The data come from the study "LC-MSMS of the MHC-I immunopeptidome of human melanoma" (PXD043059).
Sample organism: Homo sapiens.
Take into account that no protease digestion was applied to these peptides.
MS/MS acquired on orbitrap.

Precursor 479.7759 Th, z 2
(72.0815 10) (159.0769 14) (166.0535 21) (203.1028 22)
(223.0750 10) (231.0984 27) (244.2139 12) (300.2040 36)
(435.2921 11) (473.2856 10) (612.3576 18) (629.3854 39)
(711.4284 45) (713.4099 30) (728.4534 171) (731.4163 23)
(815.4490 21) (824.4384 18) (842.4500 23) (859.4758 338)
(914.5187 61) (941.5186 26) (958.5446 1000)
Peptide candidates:
1. TEVRARQV	confident
Explained intensity: 70%
Cleavages seen: 4 of 7
Protein: T-complex protein 1 subunit epsilon (CCT5, P48643)
Location: 475-482
Precursor neutral mass: 957.537 Da
Order not fixed by the main ion series: T1-E2, A5-R6, Q7-V8
Labelled peaks: 473.29 y4, 629.39 y5, 728.45 y6, 231.10 b2, 713.41 b6, 612.36 y5-NH3, 711.43 y6-NH3, 824.44 b7-NH3, 203.10 a2, 958.54 parent, 72.08 imm(V)